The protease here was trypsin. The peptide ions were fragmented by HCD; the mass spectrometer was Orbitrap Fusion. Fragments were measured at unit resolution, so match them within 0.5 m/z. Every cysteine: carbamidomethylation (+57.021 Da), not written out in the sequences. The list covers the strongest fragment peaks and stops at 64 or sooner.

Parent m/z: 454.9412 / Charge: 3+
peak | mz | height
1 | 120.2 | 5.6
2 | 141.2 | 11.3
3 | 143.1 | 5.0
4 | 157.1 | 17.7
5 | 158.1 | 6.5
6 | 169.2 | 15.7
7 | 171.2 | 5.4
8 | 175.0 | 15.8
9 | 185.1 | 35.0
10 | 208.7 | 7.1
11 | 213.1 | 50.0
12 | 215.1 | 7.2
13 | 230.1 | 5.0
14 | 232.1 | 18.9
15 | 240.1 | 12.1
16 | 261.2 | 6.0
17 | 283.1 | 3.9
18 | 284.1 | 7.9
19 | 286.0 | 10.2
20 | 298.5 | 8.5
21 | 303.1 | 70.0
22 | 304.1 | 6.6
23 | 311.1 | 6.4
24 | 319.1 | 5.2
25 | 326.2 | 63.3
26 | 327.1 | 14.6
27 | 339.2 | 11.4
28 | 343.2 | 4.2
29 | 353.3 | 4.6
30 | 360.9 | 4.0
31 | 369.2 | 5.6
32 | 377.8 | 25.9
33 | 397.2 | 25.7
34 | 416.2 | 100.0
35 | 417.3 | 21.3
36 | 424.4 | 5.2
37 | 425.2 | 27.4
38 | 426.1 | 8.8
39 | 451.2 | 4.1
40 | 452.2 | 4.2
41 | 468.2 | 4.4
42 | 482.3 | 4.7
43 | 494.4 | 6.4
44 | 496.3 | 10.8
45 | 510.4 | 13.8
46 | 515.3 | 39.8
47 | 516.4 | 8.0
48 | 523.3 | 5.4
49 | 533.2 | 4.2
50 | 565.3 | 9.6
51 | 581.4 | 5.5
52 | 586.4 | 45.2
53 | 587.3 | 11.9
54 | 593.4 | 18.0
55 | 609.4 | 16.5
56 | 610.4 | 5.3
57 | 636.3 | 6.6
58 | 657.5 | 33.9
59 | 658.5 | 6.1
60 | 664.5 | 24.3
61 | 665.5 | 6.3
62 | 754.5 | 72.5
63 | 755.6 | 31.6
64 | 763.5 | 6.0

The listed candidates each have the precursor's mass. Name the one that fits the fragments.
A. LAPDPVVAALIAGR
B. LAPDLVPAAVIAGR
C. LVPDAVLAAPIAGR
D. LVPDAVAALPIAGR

Option B, LAPDLVPAAVIAGR.

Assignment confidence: near certain
Ions assigned: 175.0 = y(1); 232.1 = y(2); 303.1 = y(3); 416.2 = y(4); 515.3 = y(5); 586.4 = y(6); 657.5 = y(7); 754.5 = y(8); 377.8 = y(8)^2; 185.1 = b(2); 397.2 = b(4); 510.4 = b(5); 609.4 = b(6); 425.2 = b(9)^2; 215.1 = y(2)-NH3; 157.1 = a(2) or y(1)-H2O; 417.3 = y(4) 13C; 516.4 = y(5) 13C; 587.3 = y(6) 13C; 610.4 = b(6) 13C; 658.5 = y(7) 13C; 755.6 = y(8) 13C